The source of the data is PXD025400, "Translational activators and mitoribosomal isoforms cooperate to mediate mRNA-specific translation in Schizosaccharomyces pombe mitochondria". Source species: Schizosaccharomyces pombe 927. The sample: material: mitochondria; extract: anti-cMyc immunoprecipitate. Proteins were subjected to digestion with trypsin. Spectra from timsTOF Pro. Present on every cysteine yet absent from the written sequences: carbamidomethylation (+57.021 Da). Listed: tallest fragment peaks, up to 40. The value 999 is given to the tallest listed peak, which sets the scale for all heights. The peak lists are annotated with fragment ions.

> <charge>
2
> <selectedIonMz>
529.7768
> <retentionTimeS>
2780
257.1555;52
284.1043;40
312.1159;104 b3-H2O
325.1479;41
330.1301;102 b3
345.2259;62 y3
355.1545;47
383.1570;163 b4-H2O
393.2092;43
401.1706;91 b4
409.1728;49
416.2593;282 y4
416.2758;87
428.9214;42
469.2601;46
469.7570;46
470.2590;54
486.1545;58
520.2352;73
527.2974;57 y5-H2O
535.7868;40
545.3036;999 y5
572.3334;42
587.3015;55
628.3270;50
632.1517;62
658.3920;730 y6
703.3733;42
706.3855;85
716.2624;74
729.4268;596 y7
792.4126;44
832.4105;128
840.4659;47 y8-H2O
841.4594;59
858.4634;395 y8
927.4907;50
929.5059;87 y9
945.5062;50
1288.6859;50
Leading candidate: EAEAIEAAVR (99%)
Modified residues: none; Chemical formula: C44H75N13O17; Theoretical neutral mass: 1057.5404 Da; Explained intensity: 71%; Backbone bonds with an ion: 7 of 9; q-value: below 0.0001; Protein match: 3-isopropylmalate dehydrogenase (leu1, P18869); Location: 323-332; Organism: Schizosaccharomyces pombe; Measured neutral mass: 1057.539 Da; Order not shown by the fragments: A8-R10